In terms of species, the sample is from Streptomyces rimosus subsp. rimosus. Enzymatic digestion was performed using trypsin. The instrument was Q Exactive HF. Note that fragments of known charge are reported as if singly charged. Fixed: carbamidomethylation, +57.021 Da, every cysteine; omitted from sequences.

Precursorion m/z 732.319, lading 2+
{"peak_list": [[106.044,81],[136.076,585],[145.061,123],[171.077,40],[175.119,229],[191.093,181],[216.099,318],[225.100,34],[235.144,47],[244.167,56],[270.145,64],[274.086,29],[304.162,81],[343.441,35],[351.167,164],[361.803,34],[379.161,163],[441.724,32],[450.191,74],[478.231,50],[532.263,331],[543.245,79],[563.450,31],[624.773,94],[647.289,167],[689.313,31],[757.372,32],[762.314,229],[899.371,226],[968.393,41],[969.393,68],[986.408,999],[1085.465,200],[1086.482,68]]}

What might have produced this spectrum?
1. SGAYVSHDDGHYR [99%]

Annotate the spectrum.
m/z 175.119: y1
m/z 532.263: y4
m/z 647.289: y5
m/z 762.314: y6
m/z 899.371: y7
m/z 450.191: y7²⁺
m/z 986.408: y8
m/z 543.245: y9²⁺
m/z 624.773: y10²⁺
m/z 145.061: b2
m/z 216.099: b3
m/z 379.161: b4
m/z 478.231: b5
m/z 968.393: y8-H2O
m/z 351.167: a4
m/z 225.100: internal-SH
m/z 136.076: imm(Y)

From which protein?
D-threonine aldolase (SRIMR7_14470, A0ABY3YZM6), residues 306 to 318.

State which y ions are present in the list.
y1, y4, y5, y6, y7, y8, y9 and y10.